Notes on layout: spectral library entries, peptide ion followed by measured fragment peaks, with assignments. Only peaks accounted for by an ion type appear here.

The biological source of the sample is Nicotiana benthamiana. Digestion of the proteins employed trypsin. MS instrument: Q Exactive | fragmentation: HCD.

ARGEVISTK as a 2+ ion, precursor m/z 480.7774
211.118 158 b2-NH3
230.150 226 y2-H2O
248.160 609 y2
335.192 648 y3
414.210 242 b4
471.772 373 precursor-H2O²⁺
513.278 792 b5
598.366 489 a6
626.362 999 b6
685.399 198 a7
695.383 440 b7-H2O
713.393 817 b7
733.409 187 y7
786.449 425 a8
796.424 243 b8-H2O
814.439 355 b8
Assignment confidence: 0.99

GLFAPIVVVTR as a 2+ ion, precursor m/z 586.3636
158.092 27 y1-NH3
169.096 34 internal AP
171.112 121 b2
173.128 37 internal VT-CO
175.119 158 y1
183.113 28 internal VT-H2O
183.149 143 internal PI-CO
185.164 28 internal IV-CO
191.117 52 internal FA-CO
201.123 46 internal VT
211.143 132 internal PI
213.159 29 internal IV
219.113 46 internal FA
233.164 29 internal LF-CO
261.158 26 internal LF
310.211 60 internal PIV
316.165 28 internal FAP
318.180 321 b3
361.224 34 a4
375.234 33 y3
389.219 34 b4
392.257 206 y7²⁺
409.281 28 internal PIVV
474.302 94 y4
573.372 207 y5
686.457 78 y6
783.506 999 y7
854.545 206 y8
1001.618 125 y9
Assignment confidence: 0.99

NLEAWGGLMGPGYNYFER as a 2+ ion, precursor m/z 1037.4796
159.091 208 W immonium
175.119 212 y1
200.139 375 a2
211.107 73 b2-NH3
215.138 69 internal LE-CO
228.134 631 b2
243.134 60 internal LE
301.129 71 internal WGG
314.172 80 internal LEA
340.151 50 b3-NH3
357.176 439 b3
411.188 80 b4-NH3
428.213 300 b4
451.232 100 y3
586.298 66 a5
614.293 183 b5
711.315 71 b7-NH3
728.331 237 b7
824.398 95 b8-NH3
841.418 93 b8
954.458 67 b9-H2O
1029.470 59 b10
1045.470 527 y8
1085.468 63 y9-NH3
1102.492 999 y9
1233.536 601 y10
1346.614 186 b13
1403.635 316 y12
1460.660 935 b14
1646.745 406 y14
1717.787 182 y15
Assignment confidence: 0.99

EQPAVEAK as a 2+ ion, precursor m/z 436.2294
169.097 192 internal PA
171.113 33 internal AV
173.092 24 internal EA-CO
200.140 30 y2-H2O
201.088 19 internal EA
201.124 35 y2-NH3
218.150 194 y2
229.119 39 internal VE
230.113 25 a2
240.098 372 b2-H2O
241.082 115 b2-NH3
258.108 125 b2
268.165 118 internal PAV
300.157 55 internal AVE
307.680 358 y6²⁺
329.182 159 y3-H2O
337.153 46 b3-H2O
347.193 176 y3
397.209 233 internal PAVE
446.262 157 y4
468.247 135 internal PAVEA
517.301 165 y5
596.345 25 y6-H2O
614.352 999 y6
Assignment confidence: 0.99

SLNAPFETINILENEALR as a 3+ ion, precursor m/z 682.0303
158.091 100 y1-NH3
173.128 664 a2
175.118 302 y1
186.086 80 internal NA
187.142 114 internal TI-CO
197.127 63 internal TI-H2O
200.139 152 internal LN-CO
201.122 320 b2
215.138 116 internal TI
217.132 158 internal PF-CO
228.133 165 internal LN
243.133 69 internal LE
245.127 113 internal PF
288.202 75 y2
315.164 266 b3
329.181 63 internal TIN
359.239 108 y3
374.169 186 internal PFE
386.201 193 b4
475.219 112 internal PFET
488.280 63 y4
602.323 375 y5
702.342 125 internal PFETIN
713.357 129 y6-H2O
731.364 852 y6
742.335 66 b7-NH3
842.405 92 b8-H2O
844.447 999 y7
860.419 87 b8
957.527 231 y8
1054.547 77 y9-NH3
1071.573 552 y9
1087.542 93 b10
1184.654 128 y10
1285.694 83 y11
1414.737 66 y12
Assignment confidence: 0.99

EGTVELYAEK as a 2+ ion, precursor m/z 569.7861
159.076 73 a2
169.061 145 b2-H2O
173.128 226 internal TV-CO
183.113 55 internal TV-H2O
187.072 98 b2
201.123 129 internal TV
215.139 247 internal EL-CO
225.124 46 internal EL-H2O
229.117 84 internal VE
235.107 41 internal YA
243.134 72 internal EL
249.160 37 internal LY-CO
258.144 174 y2-H2O
270.108 166 b3-H2O
276.155 177 y2
277.155 56 internal LY
288.119 101 b3
347.192 333 y3
364.151 55 internal YAE
369.177 213 b4-H2O
388.189 59 internal ELY-H2O
406.200 48 internal ELY
477.235 61 internal ELYA
498.221 120 b5-H2O
510.255 464 y4
623.339 474 y5
734.371 221 y6-H2O
752.381 999 y6
851.450 255 y7
952.506 83 y8
1009.515 62 y9
Assignment confidence: 0.99